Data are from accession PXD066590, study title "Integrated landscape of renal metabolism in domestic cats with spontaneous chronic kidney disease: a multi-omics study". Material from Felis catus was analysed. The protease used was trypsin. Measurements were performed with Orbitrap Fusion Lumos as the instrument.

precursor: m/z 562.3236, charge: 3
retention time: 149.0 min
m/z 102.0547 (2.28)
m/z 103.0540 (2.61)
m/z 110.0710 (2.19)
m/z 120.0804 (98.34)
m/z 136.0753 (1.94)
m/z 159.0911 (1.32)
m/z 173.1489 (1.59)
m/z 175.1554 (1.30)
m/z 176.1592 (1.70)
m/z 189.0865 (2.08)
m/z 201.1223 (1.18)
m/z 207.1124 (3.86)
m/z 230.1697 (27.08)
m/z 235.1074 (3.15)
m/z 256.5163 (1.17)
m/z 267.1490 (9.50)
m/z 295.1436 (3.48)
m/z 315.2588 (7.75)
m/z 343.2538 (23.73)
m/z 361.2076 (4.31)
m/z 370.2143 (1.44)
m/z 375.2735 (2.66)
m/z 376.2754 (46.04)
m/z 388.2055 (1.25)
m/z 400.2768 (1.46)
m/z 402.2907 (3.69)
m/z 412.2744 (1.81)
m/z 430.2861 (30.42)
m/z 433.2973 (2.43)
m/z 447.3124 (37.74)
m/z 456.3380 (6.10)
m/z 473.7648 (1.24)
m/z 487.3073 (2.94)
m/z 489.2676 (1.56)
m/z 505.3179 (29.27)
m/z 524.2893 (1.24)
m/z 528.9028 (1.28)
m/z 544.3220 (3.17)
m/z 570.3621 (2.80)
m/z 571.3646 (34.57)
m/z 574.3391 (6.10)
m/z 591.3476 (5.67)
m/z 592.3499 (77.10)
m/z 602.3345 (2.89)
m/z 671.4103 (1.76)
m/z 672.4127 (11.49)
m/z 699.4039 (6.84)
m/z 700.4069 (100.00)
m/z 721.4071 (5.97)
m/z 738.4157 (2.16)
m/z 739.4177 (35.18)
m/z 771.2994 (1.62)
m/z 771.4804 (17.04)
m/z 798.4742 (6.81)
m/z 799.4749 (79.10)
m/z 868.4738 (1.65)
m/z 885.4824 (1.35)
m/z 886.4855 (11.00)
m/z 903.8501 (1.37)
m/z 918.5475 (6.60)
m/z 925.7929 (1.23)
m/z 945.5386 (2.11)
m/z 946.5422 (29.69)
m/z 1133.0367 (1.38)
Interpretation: (tmt)-LLDEVFFSEK(tmt)
Chance of being right: 0.99
Alternative assignments: none found
Modifications: a TMT 6/10/11-plex tag on the N-terminus and a TMT 6/10/11-plex tag on K10
Formula: C74[13C]8H127N13[15N]2O22
Calculated monoisotopic mass: 1683.9489 Da
Mass error: +0.0 ppm
Backbone bonds with an ion: 9 of 9
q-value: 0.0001
Protein match: Proteasome subunit alpha type (PSMA4, A0ABI7XE94)
Measured neutral mass: 1683.949 Da
Interpreted peaks:
| m/z | ion |
|---|---|
| 376.2754 | y1 |
| 505.3179 | y2 |
| 592.3499 | y3 |
| 739.4177 | y4 |
| 370.2143 | y4(2+) |
| 886.4855 | y5 |
| 343.2538 | b1 |
| 456.3380 | b2 |
| 571.3646 | b3 |
| 700.4069 | b4 |
| 799.4749 | b5 |
| 946.5422 | b6 |
| 487.3073 | y2-H2O |
| 574.3391 | y3-H2O |
| 721.4071 | y4-H2O |
| 361.2076 | y4-H2O(2+) |
| 868.4738 | y5-H2O |
| 315.2588 | a1 |
| 672.4127 | a4 |
| 771.4804 | a5 |
| 918.5475 | a6 |
| 207.1124 | int FS-CO |
| 235.1074 | int FS |
| 267.1490 | int FF-CO |
| 295.1436 | int FF |
| 102.0547 | Imm-E |
| 120.0804 | Imm-F |
| 230.1697 | intact tag |